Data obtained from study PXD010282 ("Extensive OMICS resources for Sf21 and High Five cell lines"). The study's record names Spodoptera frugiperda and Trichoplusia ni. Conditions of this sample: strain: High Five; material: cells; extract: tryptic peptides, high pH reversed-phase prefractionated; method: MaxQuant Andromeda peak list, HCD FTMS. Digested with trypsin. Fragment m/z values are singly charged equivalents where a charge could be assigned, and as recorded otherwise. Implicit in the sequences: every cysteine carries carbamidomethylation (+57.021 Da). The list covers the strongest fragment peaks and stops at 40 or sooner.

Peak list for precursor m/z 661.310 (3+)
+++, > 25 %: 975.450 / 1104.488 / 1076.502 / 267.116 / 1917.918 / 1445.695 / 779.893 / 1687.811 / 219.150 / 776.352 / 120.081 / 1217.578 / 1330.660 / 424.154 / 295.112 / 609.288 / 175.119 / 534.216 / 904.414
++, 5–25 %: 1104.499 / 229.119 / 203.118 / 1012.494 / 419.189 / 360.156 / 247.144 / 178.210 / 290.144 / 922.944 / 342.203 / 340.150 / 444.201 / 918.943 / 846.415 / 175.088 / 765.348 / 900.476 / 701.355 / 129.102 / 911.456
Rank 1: M(+15.99)FELDLLEAQNKDEDR 0.99
Monoisotopic mass: 1980.9099 Da
Explained intensity: 72%
Observed mass: 1980.908 Da
Fragment assignments:
m/z 120.08: imm F
m/z 175.12: y1
m/z 229.12: LD internal
m/z 267.12: a2
m/z 290.14: y2
m/z 295.11: b2
m/z 342.20: LDL internal
m/z 360.16: b3-CH4SO
m/z 419.19: y3
m/z 424.15: b3
m/z 444.20: y7-NH3++
m/z 534.22: y4
m/z 609.29: y10++
m/z 701.36: b6-CH4SO
m/z 765.35: b6
m/z 776.35: y6
m/z 779.89: y13++
m/z 904.41: y7
m/z 975.45: y8
m/z 1104.49: y9
m/z 1217.58: y10
m/z 1330.66: y11
m/z 1445.70: y12
m/z 1687.81: y14